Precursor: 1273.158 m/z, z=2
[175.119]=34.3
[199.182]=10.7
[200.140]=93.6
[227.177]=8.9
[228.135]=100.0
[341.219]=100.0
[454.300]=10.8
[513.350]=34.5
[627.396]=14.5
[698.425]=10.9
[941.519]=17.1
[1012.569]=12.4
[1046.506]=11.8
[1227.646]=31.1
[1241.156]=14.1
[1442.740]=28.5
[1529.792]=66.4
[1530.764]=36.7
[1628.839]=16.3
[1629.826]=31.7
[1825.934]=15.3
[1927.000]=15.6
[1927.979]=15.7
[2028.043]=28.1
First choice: NILITTNM[+15.9949]VSSQNTANEANPLKR (firm)
Modified residues: oxidation on M8 | Theoretical neutral mass: 2544.2966 Da | Matched intensity: 69% | Species: Homo sapiens | Observed mass: 2544.301 Da | Order not fixed by the main ion series: N1-I2, T5-M8, V9-S10, S11-Q12, N13-A15, N16-A18, P20-K22
Ion assignments: 175.119 [y1] | 199.182 [internal IL-CO] | 200.140 [a2] | 227.177 [internal IL] | 228.135 [b2] | 341.219 [b3] | 454.300 [b4] | 513.350 [y4] | 627.396 [y5] | 941.519 [y8] | 1046.506 [y19++] | 1227.646 [y11] | 1241.156 [p-CH4SO++] | 1442.740 [y13] | 1628.839 [y15]

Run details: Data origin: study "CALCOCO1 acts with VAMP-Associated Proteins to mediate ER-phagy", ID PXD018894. Species: Homo sapiens. Sample conditions: strain: Flp-In T-REx HEK293; material: cell lysate; genotype: stable expression of EGFP-CALCOCO1; treatment: bait: EGFP-CALCOCO1; extract: GFP immunoprecipitate. The sample was digested using trypsin. For these measurements the instrument was Q Exactive and fragmentation was done by HCD.